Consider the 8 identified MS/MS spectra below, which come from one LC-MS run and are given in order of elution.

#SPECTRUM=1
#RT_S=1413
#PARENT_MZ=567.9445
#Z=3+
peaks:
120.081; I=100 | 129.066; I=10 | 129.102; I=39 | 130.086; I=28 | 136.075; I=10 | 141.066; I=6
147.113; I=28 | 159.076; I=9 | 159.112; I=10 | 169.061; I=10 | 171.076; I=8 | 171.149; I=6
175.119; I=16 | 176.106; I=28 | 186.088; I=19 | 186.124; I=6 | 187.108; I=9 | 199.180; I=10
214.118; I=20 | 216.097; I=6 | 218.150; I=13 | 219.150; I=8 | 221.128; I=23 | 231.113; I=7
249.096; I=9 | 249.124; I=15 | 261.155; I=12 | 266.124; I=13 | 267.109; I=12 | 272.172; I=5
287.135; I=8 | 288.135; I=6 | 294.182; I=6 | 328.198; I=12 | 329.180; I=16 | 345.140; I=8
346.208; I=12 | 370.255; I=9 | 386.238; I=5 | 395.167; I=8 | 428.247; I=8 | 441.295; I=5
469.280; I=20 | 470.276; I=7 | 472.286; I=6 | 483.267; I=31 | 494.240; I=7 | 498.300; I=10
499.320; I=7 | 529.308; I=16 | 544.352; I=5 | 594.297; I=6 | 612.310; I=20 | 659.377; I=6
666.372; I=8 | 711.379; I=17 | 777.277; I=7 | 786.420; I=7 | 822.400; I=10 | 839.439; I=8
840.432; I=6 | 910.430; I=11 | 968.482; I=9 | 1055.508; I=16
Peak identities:
| m/z | ion |
|---|---|
| 147.113 | y1 |
| 218.150 | y2 |
| 346.208 | y3 |
| 483.267 | y4 |
| 612.310 | y5 |
| 711.379 | y6 |
| 839.439 | y7 |
| 968.482 | y8 |
| 1055.508 | y9 |
| 214.118 | b3 |
| 129.102 | y1-H2O |
| 130.086 | y1-NH3 |
| 328.198 | y3-H2O |
| 329.180 | y3-NH3 |
| 594.297 | y5-H2O |
| 186.124 | a3 |
| 141.066 | int(TG-H2O) |
| 159.076 | int(TG) |
| 186.088 | int(GQ) |
| 216.097 | int(QS) |
| 221.128 | int(FT-CO) |
| 231.113 | int(FT-H2O) |
| 249.096 | int(EH-H2O) |
| 249.124 | int(FT) |
| 266.124 | int(HQ) |
| 267.109 | int(EH) |
| 287.135 | int(TGQ) |
| 345.140 | int(QSE) |
| 395.167 | int(EHQ) |
| 120.081 | immonium F |
Putative peptide: GGVFTGQSEQVEHQAK - 99%
Mods: none
Calculated monoisotopic mass: 1700.8118 Da
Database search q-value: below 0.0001

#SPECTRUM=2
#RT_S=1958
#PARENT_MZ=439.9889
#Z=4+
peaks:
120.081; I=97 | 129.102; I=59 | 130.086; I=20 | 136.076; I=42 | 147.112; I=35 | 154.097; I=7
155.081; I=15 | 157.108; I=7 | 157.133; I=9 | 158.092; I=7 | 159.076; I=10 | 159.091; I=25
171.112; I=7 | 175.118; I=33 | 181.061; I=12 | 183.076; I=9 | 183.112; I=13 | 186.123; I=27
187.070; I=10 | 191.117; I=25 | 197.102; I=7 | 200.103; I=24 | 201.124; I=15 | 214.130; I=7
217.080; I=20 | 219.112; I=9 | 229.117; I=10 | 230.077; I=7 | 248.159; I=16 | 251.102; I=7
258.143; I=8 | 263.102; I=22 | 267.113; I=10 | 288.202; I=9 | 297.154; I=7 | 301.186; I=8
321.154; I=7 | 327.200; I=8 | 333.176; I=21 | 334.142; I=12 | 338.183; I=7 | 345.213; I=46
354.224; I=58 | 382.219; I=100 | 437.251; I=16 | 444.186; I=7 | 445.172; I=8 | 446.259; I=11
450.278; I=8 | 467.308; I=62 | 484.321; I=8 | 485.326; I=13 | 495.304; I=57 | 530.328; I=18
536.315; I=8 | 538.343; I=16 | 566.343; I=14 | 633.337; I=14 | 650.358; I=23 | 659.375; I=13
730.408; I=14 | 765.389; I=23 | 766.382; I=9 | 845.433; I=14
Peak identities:
| m/z | ion |
|---|---|
| 147.112 | y1 |
| 248.159 | y2 |
| 345.213 | y3 |
| 530.328 | y5 |
| 659.375 | y6 |
| 730.408 | y7 |
| 845.433 | y8 |
| 214.130 | b2 |
| 382.219 | b4 |
| 495.304 | b5 |
| 566.343 | b6 |
| 129.102 | y1-H2O |
| 130.086 | y1-NH3 |
| 327.200 | y3-H2O |
| 197.102 | b2-NH3 |
| 354.224 | a4 |
| 467.308 | a5 |
| 538.343 | a6 |
| 334.142 | int(AFD) |
| 120.081 | immonium F |
Putative peptide: RGPAIAQAFDAEGKPTK - 99%
Mods: none
Calculated monoisotopic mass: 1755.9268 Da
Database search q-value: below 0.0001

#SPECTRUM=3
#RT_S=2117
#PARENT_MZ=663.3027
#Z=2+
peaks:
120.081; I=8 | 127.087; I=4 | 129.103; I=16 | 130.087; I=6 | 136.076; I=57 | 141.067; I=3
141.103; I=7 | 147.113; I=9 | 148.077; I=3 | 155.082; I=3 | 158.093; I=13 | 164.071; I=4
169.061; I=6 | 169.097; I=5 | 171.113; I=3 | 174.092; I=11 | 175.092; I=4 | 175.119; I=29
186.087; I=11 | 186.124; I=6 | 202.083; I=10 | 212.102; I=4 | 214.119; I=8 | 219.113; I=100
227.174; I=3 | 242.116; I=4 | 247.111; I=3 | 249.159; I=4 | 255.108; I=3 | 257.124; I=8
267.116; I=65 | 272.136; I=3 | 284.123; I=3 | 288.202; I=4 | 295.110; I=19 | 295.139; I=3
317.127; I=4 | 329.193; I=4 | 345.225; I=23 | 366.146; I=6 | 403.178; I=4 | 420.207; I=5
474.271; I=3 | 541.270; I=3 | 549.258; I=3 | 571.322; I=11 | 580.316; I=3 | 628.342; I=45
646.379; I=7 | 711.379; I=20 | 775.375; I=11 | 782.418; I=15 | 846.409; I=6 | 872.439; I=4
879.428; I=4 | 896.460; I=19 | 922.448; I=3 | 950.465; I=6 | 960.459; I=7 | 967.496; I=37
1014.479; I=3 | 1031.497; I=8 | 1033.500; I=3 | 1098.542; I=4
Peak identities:
| m/z | ion |
|---|---|
| 175.119 | y1 |
| 288.202 | y2 |
| 345.225 | y3 |
| 474.271 | y4 |
| 571.322 | y5 |
| 628.342 | y6 |
| 775.375 | y7 |
| 846.409 | y8 |
| 960.459 | y9 |
| 1031.497 | y10 |
| 295.110 | b2 |
| 366.146 | b3 |
| 158.093 | y1-NH3 |
| 711.379 | y7-CH4SO |
| 782.418 | y8-CH4SO |
| 896.460 | y9-CH4SO |
| 967.496 | y10-CH4SO |
| 1014.479 | y10-NH3 |
| 1098.542 | y11-CH4SO |
| 267.116 | a2 |
| 127.087 | int(GP-CO) |
| 155.082 | int(GP) |
| 171.113 | int(GI) |
| 186.087 | int(AN) |
| 257.124 | int(ANA) |
| 284.123 | int(GPE) |
| 317.127 | int(MAN) |
| 136.076 | immonium Y |
Putative peptide: YMANAM[Oxidation]GPEGIR - 99%
Mods: oxidation on M6
Calculated monoisotopic mass: 1324.5904 Da
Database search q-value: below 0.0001

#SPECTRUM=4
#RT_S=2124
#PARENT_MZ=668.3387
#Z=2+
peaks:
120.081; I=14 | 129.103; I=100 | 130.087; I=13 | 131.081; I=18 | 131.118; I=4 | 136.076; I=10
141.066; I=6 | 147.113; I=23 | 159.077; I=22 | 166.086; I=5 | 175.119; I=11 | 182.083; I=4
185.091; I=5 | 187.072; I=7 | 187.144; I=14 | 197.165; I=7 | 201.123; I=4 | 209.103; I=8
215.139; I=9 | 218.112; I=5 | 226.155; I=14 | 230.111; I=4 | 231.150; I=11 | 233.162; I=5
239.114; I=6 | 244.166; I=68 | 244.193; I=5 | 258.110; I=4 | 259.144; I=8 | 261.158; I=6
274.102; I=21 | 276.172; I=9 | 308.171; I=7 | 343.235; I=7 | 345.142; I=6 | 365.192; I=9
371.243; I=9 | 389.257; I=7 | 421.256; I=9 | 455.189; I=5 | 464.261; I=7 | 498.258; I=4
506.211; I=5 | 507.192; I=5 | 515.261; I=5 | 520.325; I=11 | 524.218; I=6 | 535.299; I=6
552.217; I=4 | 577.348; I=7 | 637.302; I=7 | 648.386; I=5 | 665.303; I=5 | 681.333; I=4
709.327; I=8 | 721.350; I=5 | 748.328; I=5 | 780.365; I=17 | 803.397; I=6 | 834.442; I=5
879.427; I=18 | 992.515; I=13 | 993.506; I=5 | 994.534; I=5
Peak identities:
| m/z | ion |
|---|---|
| 182.083 | y1 |
| 276.172 | b2 |
| 389.257 | b3 |
| 803.397 | b7 |
| 515.261 | y4-H2O |
| 259.144 | b2-NH3 |
| 371.243 | b3-H2O |
| 120.081 | immonium F |
| 136.076 | immonium Y |
Putative peptide: KFIEGNNHTLY - 90%
Mods: none
Calculated monoisotopic mass: 1334.6619 Da
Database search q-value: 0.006
Probable second peptide in the scan: SADAAGVHAVIVPK (2+), giving y1 147.113, b2 159.077, y2 244.166, b3 274.102, y3 343.235, b4 345.142, b8 709.327, b9 780.365, b10 879.427, b11 992.515

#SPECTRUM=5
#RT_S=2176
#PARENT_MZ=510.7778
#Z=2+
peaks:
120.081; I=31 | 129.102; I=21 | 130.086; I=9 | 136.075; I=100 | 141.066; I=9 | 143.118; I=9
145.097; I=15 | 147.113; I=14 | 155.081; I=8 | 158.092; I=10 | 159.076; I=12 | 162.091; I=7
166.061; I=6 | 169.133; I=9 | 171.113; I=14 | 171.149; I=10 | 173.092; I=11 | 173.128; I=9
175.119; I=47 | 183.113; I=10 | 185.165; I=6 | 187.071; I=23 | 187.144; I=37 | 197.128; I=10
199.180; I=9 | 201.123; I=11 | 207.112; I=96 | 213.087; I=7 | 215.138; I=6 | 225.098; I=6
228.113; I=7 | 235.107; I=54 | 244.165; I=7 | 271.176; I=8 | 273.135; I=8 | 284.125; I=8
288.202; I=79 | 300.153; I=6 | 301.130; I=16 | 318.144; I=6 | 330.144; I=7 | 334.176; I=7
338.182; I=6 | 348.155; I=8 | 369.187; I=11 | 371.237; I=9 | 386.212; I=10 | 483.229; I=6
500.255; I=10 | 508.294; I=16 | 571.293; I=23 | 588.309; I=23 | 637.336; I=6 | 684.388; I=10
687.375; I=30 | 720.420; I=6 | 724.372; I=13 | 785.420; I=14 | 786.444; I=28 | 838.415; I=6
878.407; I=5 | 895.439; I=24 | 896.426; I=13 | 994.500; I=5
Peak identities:
| m/z | ion |
|---|---|
| 175.119 | y1 |
| 288.202 | y2 |
| 588.309 | y5 |
| 687.375 | y6 |
| 786.444 | y7 |
| 235.107 | b2 |
| 334.176 | b3 |
| 158.092 | y1-NH3 |
| 271.176 | y2-NH3 |
| 207.112 | a2 |
| 143.118 | int(AV-CO) |
| 171.113 | int(AV) |
| 136.075 | immonium Y |
Putative peptide: YAVVANDIR - 99%
Mods: none
Calculated monoisotopic mass: 1019.5400 Da
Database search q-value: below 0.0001
Probable second peptide in the scan: SFTLANPNR (2+), giving y3 386.212, y4 500.255, y5 571.293, y7 785.420

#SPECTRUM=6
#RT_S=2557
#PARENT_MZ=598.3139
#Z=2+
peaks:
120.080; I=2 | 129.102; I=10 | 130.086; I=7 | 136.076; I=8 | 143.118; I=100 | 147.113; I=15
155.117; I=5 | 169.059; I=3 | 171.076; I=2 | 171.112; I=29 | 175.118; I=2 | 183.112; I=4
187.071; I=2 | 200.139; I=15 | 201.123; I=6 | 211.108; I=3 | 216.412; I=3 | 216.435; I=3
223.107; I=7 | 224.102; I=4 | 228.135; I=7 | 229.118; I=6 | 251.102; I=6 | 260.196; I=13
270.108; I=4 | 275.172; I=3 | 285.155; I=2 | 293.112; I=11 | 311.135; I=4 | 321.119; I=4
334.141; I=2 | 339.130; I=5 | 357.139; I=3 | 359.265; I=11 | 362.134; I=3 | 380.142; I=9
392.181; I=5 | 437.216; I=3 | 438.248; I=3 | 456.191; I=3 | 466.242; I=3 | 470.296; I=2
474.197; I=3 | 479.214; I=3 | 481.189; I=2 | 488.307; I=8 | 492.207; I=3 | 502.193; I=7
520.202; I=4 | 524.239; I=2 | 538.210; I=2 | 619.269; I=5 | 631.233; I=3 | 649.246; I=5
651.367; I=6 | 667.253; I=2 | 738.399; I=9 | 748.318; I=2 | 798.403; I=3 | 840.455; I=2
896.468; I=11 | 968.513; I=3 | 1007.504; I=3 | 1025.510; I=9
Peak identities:
| m/z | ion |
|---|---|
| 147.113 | y1 |
| 260.196 | y2 |
| 359.265 | y3 |
| 488.307 | y4 |
| 651.367 | y5 |
| 738.399 | y6 |
| 896.468 | y8 |
| 1025.510 | y9 |
| 171.112 | b2 |
| 129.102 | y1-H2O |
| 130.086 | y1-NH3 |
| 470.296 | y4-H2O |
| 1007.504 | y9-H2O |
| 143.118 | a2 |
| 169.059 | int(EG-H2O) |
| 187.071 | int(EG) |
| 201.123 | int(VE-CO) |
| 211.108 | int(VE-H2O) |
| 223.107 | int(SY-CO) |
| 229.118 | int(VE) |
| 251.102 | int(SY) |
| 293.112 | int(YE) |
| 362.134 | int(SYE-H2O) |
| 380.142 | int(SYE) |
| 392.181 | int(YEV) |
| 479.214 | int(SYEV) |
| 481.189 | int(TSYE) |
| 136.076 | immonium Y |
Putative peptide: AVEGTSYEVLK - 99%
Mods: none
Calculated monoisotopic mass: 1194.6132 Da
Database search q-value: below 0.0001

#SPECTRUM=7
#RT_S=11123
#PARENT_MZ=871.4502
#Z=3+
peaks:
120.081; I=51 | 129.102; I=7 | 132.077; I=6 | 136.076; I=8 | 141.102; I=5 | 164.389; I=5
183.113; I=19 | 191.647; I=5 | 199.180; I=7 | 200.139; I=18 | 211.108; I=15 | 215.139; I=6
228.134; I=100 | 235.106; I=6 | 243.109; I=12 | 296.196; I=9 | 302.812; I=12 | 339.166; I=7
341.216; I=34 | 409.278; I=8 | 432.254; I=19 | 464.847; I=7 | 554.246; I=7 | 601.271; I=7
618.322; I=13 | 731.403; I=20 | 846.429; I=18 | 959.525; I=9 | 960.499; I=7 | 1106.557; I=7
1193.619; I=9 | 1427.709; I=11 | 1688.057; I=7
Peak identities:
| m/z | ion |
|---|---|
| 432.254 | y3 |
| 618.322 | y5 |
| 731.403 | y6 |
| 846.429 | y7 |
| 959.525 | y8 |
| 1193.619 | y10 |
| 1427.709 | y12 |
| 228.134 | b2 |
| 341.216 | b3 |
| 129.102 | y1-H2O |
| 211.108 | b2-NH3 |
| 200.139 | a2 |
| 235.106 | int(FS) |
| 243.109 | int(NQ) |
| 120.081 | immonium F |
Putative peptide: LNLLNQLDNFSFSFIDLADREK - 90%
Mods: none
Calculated monoisotopic mass: 2611.3282 Da
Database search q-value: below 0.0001

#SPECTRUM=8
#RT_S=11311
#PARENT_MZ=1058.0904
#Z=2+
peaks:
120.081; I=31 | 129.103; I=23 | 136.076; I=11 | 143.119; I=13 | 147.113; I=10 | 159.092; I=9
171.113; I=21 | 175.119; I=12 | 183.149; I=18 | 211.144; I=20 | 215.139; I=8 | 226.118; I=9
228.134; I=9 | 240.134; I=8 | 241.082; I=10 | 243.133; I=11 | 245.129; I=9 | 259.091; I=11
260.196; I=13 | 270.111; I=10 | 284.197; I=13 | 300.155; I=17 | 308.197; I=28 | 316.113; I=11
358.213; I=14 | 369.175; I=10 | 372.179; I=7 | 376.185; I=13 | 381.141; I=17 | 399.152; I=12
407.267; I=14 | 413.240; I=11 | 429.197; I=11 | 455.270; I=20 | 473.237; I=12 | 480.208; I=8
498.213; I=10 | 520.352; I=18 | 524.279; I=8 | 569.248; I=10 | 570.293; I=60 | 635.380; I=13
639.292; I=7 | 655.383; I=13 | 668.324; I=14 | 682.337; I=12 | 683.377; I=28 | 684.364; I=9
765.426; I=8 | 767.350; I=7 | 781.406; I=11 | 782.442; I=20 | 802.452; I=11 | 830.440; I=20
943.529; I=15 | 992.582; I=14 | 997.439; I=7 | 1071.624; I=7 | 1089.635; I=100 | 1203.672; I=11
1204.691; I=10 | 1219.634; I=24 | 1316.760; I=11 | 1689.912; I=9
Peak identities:
| m/z | ion |
|---|---|
| 147.113 | y1 |
| 260.196 | y2 |
| 407.267 | y3 |
| 520.352 | y4 |
| 635.380 | y5 |
| 782.442 | y6 |
| 992.582 | y8 |
| 1089.635 | y9 |
| 1203.672 | y10 |
| 1316.760 | y11 |
| 171.113 | b2 |
| 284.197 | b3 |
| 413.240 | b4 |
| 129.103 | y1-H2O |
| 765.426 | y6-NH3 |
| 1071.624 | y9-H2O |
| 682.337 | b7-H2O |
| 781.406 | b8-H2O |
| 143.119 | a2 |
| 300.155 | int(GIE) |
| 308.197 | int(PPI) |
| 316.113 | int(EEG) |
| 358.213 | int(PIF) |
| 372.179 | int(IEE) |
| 376.185 | int(IFD) |
| 429.197 | int(GIEE) |
| 473.237 | int(PIFD) |
| 570.293 | int(PPIFD) |
| 683.377 | int(PPIFDL) |
| 120.081 | immonium F |
Putative peptide: LGIEEGTVLNPPIFDLFLK - 99%
Mods: none
Calculated monoisotopic mass: 2114.1663 Da
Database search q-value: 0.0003

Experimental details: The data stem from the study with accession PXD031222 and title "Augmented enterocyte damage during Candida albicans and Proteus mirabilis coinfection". Species in the dataset: Candida albicans and Proteus mirabilis HI4320. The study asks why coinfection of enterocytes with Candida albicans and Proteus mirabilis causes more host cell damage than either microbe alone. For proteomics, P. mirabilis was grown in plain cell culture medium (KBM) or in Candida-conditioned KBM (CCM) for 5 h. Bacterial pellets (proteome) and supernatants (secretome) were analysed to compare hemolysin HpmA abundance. Digestion was done with trypsin. Spectrometer: Q Exactive HF.